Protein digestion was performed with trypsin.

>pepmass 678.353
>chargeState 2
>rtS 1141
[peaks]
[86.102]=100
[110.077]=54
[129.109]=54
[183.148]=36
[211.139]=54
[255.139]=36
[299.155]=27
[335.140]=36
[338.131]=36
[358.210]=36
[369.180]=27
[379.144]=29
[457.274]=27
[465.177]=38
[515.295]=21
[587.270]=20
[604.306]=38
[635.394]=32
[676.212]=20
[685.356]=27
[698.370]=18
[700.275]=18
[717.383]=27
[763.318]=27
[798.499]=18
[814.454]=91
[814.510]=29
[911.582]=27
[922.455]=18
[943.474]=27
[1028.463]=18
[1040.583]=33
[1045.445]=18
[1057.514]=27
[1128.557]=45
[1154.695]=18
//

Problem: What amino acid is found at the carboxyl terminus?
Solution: R (arginine).

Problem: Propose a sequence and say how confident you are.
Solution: LNANEPLFANPR
Certainty: 0.99
Lower-ranked matches: nothing close

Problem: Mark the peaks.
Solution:
- imm(R), 129.109
- y2-17, 255.139
- int(PLF), 358.210
- y3-17, 369.180
- y5-17, 587.270
- y5, 604.306
- y6, 717.383
- y8, 943.474
- y9, 1057.514
- y10, 1128.557

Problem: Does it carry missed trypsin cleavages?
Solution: None.

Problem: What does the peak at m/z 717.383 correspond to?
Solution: m/z 717.383 is due to y6, that is, the last 6 residues (LFANPR), charge 1+.

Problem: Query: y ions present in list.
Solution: y5, y6, y8, y9 and y10.